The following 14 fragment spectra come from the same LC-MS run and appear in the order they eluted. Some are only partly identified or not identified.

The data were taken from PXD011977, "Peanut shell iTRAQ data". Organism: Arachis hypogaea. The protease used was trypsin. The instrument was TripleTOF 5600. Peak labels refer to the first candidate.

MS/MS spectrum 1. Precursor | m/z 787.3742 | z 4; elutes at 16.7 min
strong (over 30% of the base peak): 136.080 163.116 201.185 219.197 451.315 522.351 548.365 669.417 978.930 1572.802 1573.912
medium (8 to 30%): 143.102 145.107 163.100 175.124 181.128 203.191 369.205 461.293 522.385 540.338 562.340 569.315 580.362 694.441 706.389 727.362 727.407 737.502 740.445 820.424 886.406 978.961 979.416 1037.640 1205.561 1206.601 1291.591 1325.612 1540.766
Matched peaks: 451.315 y1 +K[+304.2054], 522.351 y2 +A, 669.417 y3 +F, 740.445 y4 +A, 737.502 b1 +[+304.2054]-K[+304.2054], 1037.640 b3 +WN, 727.362 b7^2, 1540.766 b8 +S, 978.961 b12^2
Potential peptides:
- [+304.2054]-K[+304.2054]WNN[+0.9840]GEDSDDADYDGDAFAK[+304.2054] (prob. 0.75)
- [+304.2054]-K[+304.2054]WN[+0.9840]NGEDSDDADYDGDAFAK[+304.2054] (prob. 0.05)

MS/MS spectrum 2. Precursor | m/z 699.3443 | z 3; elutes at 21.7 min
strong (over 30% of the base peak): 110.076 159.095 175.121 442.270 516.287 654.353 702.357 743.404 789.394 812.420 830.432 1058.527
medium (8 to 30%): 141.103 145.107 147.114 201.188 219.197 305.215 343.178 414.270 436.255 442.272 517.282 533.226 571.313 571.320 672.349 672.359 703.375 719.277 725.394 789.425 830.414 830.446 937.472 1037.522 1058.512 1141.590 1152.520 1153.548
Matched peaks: 175.121 y1 +R, 516.287 y5, 702.357 y6 +W, 789.394 y7 +S, 1037.522 y9 +TF, 442.272 b1 +[+304.2054]-H, 571.313 b2 +E, 672.359 b3 +T, 743.404 b4 +A, 830.432 b5 +S, 1058.527 b7 +ID, 343.178 y3-NH3, 654.353 b3-H2O, 725.394 b4-H2O, 812.420 b5-H2O, 1141.590 b8-H2O, 414.270 a1, 159.095 imm(W), 305.215 whole tag
Potential peptides:
- [+304.2054]-HETASIDTFSWGVANR isolated at M+1 (prob. 0.85)

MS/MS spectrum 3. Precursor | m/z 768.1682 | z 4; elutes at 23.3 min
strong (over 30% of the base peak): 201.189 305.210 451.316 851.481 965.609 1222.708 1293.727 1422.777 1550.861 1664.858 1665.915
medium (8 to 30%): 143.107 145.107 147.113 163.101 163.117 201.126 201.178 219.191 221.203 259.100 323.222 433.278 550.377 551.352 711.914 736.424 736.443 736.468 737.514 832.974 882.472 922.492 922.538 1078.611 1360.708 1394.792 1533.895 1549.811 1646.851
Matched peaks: 451.316 y1 +K[+304.2054], 550.377 y2 +V, 736.443 y4 +GE, 851.481 y5 +D, 1078.611 y8 +GVA, 737.514 b1 +[+304.2054]-K[+304.2054], 965.609 b3 +LD, 1222.708 b5 +QE, 1422.777 b7 +AE, 711.914 b7^2, 1550.861 b8 +Q, 305.210 whole tag
Potential peptides:
- [+304.2054]-K[+304.2054]LDQEAEQNVIN[+0.9840]GVADGEVK[+304.2054] (prob. 0.70)
- [+304.2054]-K[+304.2054]LDQEAEQNVINGVADGEVK[+304.2054] isolated at M+1 (prob. 0.20)
- [+304.2054]-K[+304.2054]LDQEAEQN[+0.9840]VINGVADGEVK[+304.2054] (prob. 0.10)

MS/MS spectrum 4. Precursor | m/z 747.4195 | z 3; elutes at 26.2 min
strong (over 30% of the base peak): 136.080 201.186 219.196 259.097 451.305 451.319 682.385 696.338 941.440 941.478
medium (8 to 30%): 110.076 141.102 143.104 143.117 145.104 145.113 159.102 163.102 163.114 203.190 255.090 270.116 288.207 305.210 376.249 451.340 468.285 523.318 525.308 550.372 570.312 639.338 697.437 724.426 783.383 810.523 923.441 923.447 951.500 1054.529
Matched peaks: 451.319 y1 +K[+304.2054], 810.523 y4 +LFV, 468.285 b1 +[+304.2054]-Y, 639.338 b4 +GGG, 783.383 b6 +SG, 941.478 b8 +TG, 1054.529 b9 +L, 923.447 b8-H2O, 305.210 whole tag
Potential peptides:
- [+304.2054]-YGGGSGTGLASESLFVK[+304.2054] isolated at M+2 (prob. 0.65)

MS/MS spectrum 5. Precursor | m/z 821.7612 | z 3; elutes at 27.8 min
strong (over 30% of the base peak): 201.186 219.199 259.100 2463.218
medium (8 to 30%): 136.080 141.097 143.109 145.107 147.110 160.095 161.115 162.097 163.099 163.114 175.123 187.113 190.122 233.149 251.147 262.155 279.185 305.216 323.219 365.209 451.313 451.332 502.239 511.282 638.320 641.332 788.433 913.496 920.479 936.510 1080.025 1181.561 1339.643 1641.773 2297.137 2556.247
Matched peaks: 262.155 y2 +SR, 641.332 y8^2, 913.496 y13^2, 638.320 b3 +[+304.2054]-MSN[+0.9840]
Potential peptides:
- [+304.2054]-MSN[+0.9840]LIGFNMETK[+304.2054]PESR (prob. 0.40)

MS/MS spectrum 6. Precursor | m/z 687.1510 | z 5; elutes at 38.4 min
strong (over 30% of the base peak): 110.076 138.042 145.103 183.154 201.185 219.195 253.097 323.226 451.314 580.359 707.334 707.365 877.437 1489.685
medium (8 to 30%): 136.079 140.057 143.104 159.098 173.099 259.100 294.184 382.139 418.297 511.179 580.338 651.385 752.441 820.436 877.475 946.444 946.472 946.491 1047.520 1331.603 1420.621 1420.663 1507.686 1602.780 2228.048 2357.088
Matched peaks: 451.314 y1 +K[+304.2054], 580.359 y2 +E, 651.385 y3 +A, 752.441 y4 +T, 1420.621 b11, 1507.686 b12 +S, 2228.048 b18, 2357.088 b19 +E, 1331.603 b10-H2O, 1489.685 b12-H2O, 511.179 internal-HDEE
Potential peptides:
- [+304.2054]-M[+15.9949]GSSELGCTYASLILHDEEIPITAEK[+304.2054] (prob. 0.90)

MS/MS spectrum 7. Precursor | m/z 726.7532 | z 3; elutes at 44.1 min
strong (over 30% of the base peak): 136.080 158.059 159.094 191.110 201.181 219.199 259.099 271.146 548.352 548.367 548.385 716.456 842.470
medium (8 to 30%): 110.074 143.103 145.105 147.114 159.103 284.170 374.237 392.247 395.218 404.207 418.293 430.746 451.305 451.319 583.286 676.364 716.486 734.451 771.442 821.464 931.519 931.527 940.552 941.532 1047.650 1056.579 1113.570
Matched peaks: 451.319 y1 +K[+304.2054], 548.367 y2 +P, 734.451 y3 +W, 1047.650 y6 +LLS, 392.247 b1 +[+304.2054]-S, 931.519 b7, 771.442 b5-H2O, 842.470 b6-H2O, 159.094 imm(W)
Potential peptides:
- [+304.2054]-SPVNSAALSLLSWPK[+304.2054] (prob. 0.90)

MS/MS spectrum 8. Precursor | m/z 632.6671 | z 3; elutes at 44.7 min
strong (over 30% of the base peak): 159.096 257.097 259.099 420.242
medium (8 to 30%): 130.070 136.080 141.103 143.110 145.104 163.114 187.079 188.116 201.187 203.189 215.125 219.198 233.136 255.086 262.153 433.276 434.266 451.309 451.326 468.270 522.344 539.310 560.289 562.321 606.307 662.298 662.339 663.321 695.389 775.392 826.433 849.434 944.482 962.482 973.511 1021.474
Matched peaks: 262.153 y2 +SR, 662.298 y6, 775.392 y7 +L, 468.270 b1 +[+304.2054]-Y, 539.310 b2 +A, 695.389 b4 +VG, 826.433 b5 +M, 973.511 b6 +F
Potential peptides:
- [+304.2054]-YAVGMFFLPTSDSR isolated at M+1 (prob. 0.99)

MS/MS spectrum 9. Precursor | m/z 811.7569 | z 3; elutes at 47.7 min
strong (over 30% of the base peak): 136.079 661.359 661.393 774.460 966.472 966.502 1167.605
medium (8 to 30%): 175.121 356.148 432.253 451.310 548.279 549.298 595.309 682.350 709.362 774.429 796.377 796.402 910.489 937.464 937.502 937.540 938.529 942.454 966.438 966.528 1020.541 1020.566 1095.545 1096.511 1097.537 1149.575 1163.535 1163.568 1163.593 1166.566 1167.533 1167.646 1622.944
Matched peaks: 175.121 y1 +R, 432.253 y4 +GVT, 595.309 y5 +Y, 682.350 y6 +S, 796.402 y7 +N, 966.502 y9 +GI, 1095.545 y10 +E, 548.279 y10^2, 1166.566 y11 +A, 661.393 b3 +[+304.2054]-ENL, 774.460 b4 +L, 937.540 b5 +Y, 1167.605 b7 +TE, 1149.575 y11-NH3, 1020.566 b6-H2O
Potential peptides:
- [+304.2054]-ENLLYTEVAEGINSYGVTR isolated at M+1 (prob. 0.90)

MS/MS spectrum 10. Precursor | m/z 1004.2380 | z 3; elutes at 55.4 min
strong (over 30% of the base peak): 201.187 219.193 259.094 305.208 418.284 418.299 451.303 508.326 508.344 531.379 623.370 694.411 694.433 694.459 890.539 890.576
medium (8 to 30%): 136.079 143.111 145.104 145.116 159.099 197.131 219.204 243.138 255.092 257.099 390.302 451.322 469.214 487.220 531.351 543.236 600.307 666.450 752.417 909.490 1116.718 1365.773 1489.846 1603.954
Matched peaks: 451.322 y1 +K[+304.2054], 508.344 y2 +G, 623.370 y3 +N[+0.9840], 752.417 y4 +E, 418.299 b1 +[+304.2054]-L, 531.379 b2 +L, 694.433 b3 +Y, 890.576 b5 +PV, 1116.718 b7 +LL, 390.302 a1, 666.450 a3, 136.079 imm(Y)
Potential peptides:
- [+304.2054]-LLYPVLLSNGNLLEEGDLEN[+0.9840]GK[+304.2054] isolated at M+1 (prob. 0.60)

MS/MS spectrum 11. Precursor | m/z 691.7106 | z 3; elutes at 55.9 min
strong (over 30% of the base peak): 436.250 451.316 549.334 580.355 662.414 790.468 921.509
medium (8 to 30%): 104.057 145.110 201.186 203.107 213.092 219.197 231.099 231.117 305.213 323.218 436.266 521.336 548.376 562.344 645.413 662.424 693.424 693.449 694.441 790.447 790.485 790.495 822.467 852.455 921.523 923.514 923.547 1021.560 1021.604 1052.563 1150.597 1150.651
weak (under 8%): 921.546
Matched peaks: 451.316 y1 +K[+304.2054], 580.355 y2 +E, 693.449 y3 +L, 923.547 y5 +TE, 1052.563 y6 +E, 436.250 b1 +[+304.2054]-M, 549.334 b2 +L, 662.424 b3 +I, 790.485 b4 +Q, 921.523 b5 +M, 562.344 y2-H2O, 521.336 a2, 231.099 internal-ET, 231.117 internal-MV, 305.213 whole tag
Potential peptides:
- [+304.2054]-MLIQMVETELEK[+304.2054] isolated at M+1 (prob. 0.75)

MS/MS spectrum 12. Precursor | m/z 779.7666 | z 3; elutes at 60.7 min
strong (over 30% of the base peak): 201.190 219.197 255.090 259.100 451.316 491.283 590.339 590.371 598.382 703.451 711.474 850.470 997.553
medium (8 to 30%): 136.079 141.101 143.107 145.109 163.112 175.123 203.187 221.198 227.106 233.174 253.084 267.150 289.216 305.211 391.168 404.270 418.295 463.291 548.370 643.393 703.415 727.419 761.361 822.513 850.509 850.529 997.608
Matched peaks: 451.316 y1 +K[+304.2054], 598.382 y2 +F, 711.474 y3 +L, 491.283 b1 +[+304.2054]-W, 590.371 b2 +V, 703.451 b3 +L, 850.509 b4 +F, 404.270 y4-NH3^2, 463.291 a1, 822.513 a4, 305.211 whole tag
Potential peptides:
- [+304.2054]-WVLFFQDTN[+0.9840]GLLFK[+304.2054] (prob. 0.70)
- [+304.2054]-WVLFFQDTNGLLFK[+304.2054] isolated at M+1 (prob. 0.15)

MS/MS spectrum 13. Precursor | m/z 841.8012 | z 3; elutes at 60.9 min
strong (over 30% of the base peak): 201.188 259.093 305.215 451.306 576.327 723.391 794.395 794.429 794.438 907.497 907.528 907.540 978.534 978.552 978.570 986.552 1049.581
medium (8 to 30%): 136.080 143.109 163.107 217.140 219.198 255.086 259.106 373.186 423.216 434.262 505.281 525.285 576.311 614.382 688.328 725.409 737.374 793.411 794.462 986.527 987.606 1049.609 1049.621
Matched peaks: 614.382 y2 +YK[+304.2054], 986.552 y5 +PFQ, 434.262 b1 +[+304.2054]-E, 576.327 b3 +AA, 723.391 b4 +F, 794.438 b5 +A, 907.528 b6 +L, 978.552 b7 +A, 1049.581 b8 +A, 725.409 y3-NH3, 373.186 internal-PFQ
Potential peptides:
- [+304.2054]-EAAFALAALMEIPFQYK[+304.2054] isolated at M+2 (prob. 0.99)

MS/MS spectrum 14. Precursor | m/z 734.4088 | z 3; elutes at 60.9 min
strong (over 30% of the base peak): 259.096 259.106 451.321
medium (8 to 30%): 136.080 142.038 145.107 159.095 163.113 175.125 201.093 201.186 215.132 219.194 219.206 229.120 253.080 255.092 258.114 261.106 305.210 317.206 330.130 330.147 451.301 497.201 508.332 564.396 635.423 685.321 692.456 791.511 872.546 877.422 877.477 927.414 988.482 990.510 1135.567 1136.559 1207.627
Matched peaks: 451.321 y1 +K[+304.2054], 564.396 y2 +L, 692.456 y4 +GA, 872.546 y15^2, 685.321 b7, 497.201 b5-H2O
Potential peptides:
- EAQEGVAIEIAEAVVGALK[+304.2054] (prob. 0.90)